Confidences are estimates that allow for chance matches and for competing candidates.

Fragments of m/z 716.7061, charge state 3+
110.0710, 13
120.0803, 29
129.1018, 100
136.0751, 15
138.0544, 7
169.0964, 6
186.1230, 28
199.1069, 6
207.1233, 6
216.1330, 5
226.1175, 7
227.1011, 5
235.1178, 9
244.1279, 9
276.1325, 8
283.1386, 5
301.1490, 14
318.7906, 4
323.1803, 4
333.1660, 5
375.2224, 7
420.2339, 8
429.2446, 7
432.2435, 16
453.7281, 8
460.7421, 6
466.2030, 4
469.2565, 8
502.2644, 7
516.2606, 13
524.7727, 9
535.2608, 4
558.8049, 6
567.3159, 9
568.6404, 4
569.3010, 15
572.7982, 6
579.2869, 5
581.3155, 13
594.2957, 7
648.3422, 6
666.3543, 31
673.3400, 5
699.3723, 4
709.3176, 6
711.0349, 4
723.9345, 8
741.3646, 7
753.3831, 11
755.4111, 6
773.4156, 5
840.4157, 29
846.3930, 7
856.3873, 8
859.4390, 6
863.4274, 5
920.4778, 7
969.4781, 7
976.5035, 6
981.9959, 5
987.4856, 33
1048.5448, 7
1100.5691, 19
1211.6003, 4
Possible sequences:
1. GKDKSKEFQLFSSPHGKDL	99%
Calculated monoisotopic mass: 2147.1011 Da; Matched intensity: 60%; Bond coverage: 13 of 18; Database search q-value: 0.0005; Protein: Serotransferrin (TF, P02787); Location: 294-312; Species: Homo sapiens; Order not fixed by the main ion series: G1-K2, S5-E7, K17-L19
Assigned peaks: 375.22 -> y3; 432.24 -> y4; 569.30 -> y5; 666.35 -> y6; 753.38 -> y7; 840.42 -> y8; 987.49 -> y9; 1100.57 -> y10; 982.00 -> y17(2+); 186.12 -> b2; 301.15 -> b3; 429.24 -> b4; 773.42 -> b7; 920.48 -> b8; 460.74 -> b8(2+); 1048.54 -> b9; 524.77 -> b9(2+); 581.32 -> b10(2+); 648.34 -> y6-H2O; 969.48 -> y9-H2O; 1211.60 -> y11-NH3; 169.10 -> b2-NH3; 283.14 -> b3-H2O; 516.26 -> b9-NH3(2+); 572.80 -> b10-NH3(2+); 711.03 -> precursor-NH3(3+); 207.12 -> int(PH-CO); 216.13 -> int(KS); 235.12 -> int(PH); 244.13 -> int(KD); 276.13 -> int(FQ); 323.18 -> int(HGK); 420.23 -> int(PHGK); 535.26 -> int(PHGKD); 110.07 -> imm(H); 120.08 -> imm(F)

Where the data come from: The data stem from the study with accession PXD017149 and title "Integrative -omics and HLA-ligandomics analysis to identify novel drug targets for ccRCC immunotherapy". The sample was obtained from Homo sapiens. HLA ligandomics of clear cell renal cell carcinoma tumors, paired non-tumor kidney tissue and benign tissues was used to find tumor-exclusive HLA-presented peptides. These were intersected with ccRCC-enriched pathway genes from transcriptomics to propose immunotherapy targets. Experimental condition: material: tumor tissue; clinical group: clear cell renal cell carcinoma; extract: HLA class II peptides (Tü39 and L243 immunoprecipitation). Enzyme field: none; sample not digested. Spectra were recorded on LTQ Orbitrap using HCD fragmentation.